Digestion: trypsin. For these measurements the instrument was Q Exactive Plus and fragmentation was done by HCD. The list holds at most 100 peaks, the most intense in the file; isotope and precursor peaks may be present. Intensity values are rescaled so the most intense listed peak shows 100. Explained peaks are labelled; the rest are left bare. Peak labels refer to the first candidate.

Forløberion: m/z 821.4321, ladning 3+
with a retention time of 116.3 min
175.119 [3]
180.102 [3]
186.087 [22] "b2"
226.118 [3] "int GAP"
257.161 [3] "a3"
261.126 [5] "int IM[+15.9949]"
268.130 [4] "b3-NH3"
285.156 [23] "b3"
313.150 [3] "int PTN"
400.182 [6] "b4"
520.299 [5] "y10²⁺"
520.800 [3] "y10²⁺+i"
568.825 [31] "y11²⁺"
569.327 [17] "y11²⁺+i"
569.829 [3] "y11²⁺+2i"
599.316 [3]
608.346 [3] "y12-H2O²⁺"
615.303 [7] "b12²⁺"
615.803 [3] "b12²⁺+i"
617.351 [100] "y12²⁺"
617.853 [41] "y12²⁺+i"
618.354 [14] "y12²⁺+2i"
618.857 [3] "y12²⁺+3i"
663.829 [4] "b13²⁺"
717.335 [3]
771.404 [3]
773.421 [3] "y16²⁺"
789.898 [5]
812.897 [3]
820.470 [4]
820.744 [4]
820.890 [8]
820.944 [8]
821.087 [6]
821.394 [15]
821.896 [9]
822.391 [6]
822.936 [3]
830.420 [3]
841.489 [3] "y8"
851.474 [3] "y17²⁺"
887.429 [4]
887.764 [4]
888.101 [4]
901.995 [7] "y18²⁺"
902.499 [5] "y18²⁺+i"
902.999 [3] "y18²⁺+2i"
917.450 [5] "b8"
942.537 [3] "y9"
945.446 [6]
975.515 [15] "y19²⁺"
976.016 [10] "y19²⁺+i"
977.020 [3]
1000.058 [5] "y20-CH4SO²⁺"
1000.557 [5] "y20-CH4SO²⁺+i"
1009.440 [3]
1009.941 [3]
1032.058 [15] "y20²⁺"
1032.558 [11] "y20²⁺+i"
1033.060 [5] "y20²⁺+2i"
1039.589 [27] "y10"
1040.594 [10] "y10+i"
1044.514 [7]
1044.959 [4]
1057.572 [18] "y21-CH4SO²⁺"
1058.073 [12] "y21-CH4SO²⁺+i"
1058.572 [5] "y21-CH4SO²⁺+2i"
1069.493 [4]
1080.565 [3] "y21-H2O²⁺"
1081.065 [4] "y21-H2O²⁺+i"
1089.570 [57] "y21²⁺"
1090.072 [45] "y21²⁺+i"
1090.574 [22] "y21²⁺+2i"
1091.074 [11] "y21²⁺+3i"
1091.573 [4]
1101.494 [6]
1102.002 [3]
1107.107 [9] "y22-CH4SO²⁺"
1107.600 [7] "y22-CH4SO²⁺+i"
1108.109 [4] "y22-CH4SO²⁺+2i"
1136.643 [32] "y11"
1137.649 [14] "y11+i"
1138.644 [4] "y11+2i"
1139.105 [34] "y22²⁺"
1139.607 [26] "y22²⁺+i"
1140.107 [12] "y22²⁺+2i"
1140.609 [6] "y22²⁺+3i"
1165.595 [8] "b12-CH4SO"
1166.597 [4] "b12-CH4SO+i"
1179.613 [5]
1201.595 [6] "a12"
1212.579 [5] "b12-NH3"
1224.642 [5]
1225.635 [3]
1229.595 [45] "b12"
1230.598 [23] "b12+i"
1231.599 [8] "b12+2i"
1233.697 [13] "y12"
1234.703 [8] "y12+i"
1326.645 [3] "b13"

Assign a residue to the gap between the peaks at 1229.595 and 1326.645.
With a residue mass of 97.053, proline (P) matches the gap of 97.050.

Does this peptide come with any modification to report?
Yes, namely oxidation on M6.

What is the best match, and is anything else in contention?
#1 NAVDIM[+15.9949]TRPSGAPPPTNVRPTGVV: 99%